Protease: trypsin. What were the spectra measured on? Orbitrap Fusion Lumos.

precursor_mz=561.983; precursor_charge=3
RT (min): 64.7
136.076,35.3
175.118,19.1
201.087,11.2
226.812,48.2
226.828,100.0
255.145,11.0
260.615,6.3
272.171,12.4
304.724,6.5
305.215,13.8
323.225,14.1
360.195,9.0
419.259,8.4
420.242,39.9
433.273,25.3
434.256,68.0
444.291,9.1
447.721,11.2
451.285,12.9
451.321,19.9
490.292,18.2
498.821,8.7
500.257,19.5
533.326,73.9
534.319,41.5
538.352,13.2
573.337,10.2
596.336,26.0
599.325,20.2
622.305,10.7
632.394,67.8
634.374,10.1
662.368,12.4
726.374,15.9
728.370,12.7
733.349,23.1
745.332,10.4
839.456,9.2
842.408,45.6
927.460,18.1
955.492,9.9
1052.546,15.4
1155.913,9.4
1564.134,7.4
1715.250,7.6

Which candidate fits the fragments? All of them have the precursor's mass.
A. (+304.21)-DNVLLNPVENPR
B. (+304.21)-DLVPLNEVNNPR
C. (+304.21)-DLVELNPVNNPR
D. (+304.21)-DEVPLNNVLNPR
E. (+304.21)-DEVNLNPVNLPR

(+304.21)-DLVPLNEVNNPR, labeled B. The b and y ion matches total 3 for A, 11 for B, 8 for C, 3 for D and 3 for E.

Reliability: 99%
Assigned peaks: 175.12 [y1], 255.15 [y2-17], 272.17 [y2], 305.22 [tag ion], 420.24 [b1], 500.26 [y4], 533.33 [b2], 599.33 [y5], 632.39 [b3], 728.37 [y6], 842.41 [y7], 955.49 [y8], 1052.55 [y9]